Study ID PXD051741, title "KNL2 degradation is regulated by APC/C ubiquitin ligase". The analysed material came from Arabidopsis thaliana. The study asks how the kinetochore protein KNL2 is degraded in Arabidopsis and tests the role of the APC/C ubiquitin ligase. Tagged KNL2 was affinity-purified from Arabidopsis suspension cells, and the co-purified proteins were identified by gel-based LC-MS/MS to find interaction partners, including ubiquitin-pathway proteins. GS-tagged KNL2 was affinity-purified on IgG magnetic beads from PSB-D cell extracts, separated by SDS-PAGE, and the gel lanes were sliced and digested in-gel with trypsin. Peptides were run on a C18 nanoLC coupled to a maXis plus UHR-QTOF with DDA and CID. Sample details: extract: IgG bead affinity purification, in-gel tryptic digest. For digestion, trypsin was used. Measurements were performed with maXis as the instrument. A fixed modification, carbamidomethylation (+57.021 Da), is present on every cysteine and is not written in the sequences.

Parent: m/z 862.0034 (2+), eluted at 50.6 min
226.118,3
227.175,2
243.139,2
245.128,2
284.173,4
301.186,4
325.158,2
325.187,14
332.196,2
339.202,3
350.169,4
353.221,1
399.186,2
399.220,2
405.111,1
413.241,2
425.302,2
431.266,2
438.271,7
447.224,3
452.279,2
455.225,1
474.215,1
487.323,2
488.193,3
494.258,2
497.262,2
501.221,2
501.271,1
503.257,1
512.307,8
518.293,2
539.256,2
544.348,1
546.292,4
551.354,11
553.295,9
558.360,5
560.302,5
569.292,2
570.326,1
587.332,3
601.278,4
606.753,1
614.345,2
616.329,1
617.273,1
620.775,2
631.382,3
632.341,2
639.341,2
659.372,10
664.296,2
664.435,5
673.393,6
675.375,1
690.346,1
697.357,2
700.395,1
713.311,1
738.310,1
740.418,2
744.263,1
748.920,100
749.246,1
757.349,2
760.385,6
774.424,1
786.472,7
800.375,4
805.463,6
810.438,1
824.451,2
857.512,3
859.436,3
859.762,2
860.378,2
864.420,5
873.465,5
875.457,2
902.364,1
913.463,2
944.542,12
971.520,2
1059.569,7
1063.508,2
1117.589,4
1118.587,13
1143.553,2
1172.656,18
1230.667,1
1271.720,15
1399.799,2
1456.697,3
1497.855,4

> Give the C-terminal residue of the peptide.
K = lysine.

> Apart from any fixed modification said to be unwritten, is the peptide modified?
No modification to report.

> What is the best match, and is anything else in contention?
{"LLPQVLDSALDAQVLK": 0.99}

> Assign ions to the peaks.
y4 = 487.323; y5 = 558.360; y6 = 673.393; y7 = 786.472; y8 = 857.512; y9 = 944.542; y10 = 1059.569; y11 = 1172.656; y12 = 1271.720; y13 = 1399.799; y13^2 = 700.395; y14^2 = 748.920; y15^2 = 805.463; b2 = 227.175; b4 = 452.279; b5 = 551.354; b6 = 664.435; y14-NH3^2 = 740.418; int. PQ = 226.118; int. PQV = 325.187; int. LPQ = 339.202; int. LPQV = 438.271; int. PQVLD = 553.295

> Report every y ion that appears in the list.
y4, y5, y6, y7, y8, y9, y10, y11, y12, y13, y14 and y15.